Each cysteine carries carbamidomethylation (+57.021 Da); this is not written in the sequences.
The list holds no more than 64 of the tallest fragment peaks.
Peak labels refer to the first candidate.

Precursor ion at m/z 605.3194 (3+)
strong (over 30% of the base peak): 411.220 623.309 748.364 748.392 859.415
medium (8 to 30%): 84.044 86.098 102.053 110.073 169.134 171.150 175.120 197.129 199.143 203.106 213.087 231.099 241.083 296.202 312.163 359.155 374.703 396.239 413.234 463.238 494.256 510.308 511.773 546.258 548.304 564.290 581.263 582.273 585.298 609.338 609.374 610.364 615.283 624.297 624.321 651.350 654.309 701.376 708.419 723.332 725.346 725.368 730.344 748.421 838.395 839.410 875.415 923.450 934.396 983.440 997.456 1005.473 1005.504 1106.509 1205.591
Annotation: immonium E-H2O (84.044) | immonium E (102.053) | a2 (171.150) | b2 (199.143) | internal TEQ (359.155) | y8 2+ (374.703) | internal VVDP (411.220) | b4 (413.234) | y5 (463.238) | y6 (564.290) | y14 2+ (701.376) | b7 (708.419) | y8 (748.392) | y9-NH3 (859.415) | y10 (1005.473) | y11 (1106.509) | y12 (1205.591)
Assignment: VVVDPVVTEQPSTSSAAK, 90%
Modifications: none; Chemical formula: C78H132N20O29; Monoisotopic mass: 1812.9469 Da; Mass error: -5.8 ppm; Cleavages seen: 8 of 17; Protein match: PH-interacting protein (PHIP, Q8WWQ0); Residues: 1511-1528; Taxon: Homo sapiens; Measured neutral mass: 1812.936 Da

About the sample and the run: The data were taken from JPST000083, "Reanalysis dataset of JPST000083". The material is from Homo sapiens. Experimental condition: strain: 414C2 induced pluripotent stem cell line; material: cells. Digestion enzyme: trypsin. Data were collected on TripleTOF 5600.